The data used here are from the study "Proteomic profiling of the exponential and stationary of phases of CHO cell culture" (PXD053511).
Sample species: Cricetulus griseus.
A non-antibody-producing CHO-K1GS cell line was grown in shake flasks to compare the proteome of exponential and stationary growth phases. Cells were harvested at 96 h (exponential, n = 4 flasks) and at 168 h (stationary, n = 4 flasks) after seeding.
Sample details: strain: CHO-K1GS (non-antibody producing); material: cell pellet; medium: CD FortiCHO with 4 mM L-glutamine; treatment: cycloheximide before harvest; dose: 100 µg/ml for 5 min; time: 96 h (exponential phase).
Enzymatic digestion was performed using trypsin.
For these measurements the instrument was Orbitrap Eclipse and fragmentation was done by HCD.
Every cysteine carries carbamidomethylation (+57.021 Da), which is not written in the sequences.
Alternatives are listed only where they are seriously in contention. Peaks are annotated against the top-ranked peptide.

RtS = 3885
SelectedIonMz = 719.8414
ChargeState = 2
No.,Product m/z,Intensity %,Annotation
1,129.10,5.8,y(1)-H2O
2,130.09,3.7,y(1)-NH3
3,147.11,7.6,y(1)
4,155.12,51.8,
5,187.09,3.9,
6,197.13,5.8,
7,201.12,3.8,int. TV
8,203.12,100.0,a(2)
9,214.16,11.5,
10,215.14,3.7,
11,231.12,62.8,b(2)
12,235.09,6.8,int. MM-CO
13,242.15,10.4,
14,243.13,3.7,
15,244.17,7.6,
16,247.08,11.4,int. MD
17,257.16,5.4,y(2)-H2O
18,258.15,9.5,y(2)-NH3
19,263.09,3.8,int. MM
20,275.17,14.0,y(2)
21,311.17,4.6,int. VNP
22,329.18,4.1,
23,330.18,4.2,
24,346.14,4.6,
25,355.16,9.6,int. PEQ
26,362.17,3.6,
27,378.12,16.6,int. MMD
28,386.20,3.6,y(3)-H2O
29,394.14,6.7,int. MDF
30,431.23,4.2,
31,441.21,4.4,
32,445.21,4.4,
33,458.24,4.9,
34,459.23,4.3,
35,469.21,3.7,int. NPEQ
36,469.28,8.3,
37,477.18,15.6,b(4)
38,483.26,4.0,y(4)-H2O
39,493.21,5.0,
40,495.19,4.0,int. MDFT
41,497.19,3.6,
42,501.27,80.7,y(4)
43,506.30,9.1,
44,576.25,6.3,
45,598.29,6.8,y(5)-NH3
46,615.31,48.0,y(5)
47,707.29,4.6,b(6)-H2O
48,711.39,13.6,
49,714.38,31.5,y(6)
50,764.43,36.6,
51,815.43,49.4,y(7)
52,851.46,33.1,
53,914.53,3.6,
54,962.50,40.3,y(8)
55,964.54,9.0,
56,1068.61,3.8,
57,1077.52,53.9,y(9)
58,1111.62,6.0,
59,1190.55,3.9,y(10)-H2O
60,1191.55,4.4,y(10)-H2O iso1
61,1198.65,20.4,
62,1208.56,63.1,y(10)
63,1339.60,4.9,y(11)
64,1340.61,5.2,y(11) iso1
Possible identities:
#1 VMMDFTVNPEQK (prob. 99%)
PTMs: none
Chemical formula: C62H99N15O20S2
Theoretical neutral mass: 1437.6632 Da
Precursor error: +3.5 ppm
Intensity explained: 70%
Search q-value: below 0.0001
Measured neutral mass: 1437.668 Da
Likely co-fragmented peptide: QLSFISPPTPQPK (2+, m/z 720.40): b(2) at 242.15, y(2) at 244.17, b(3) at 329.18, y(4) at 469.28, y(7) at 764.43, y(8) at 851.46, y(9) at 964.54, y(10) at 1111.62, y(11) at 1198.65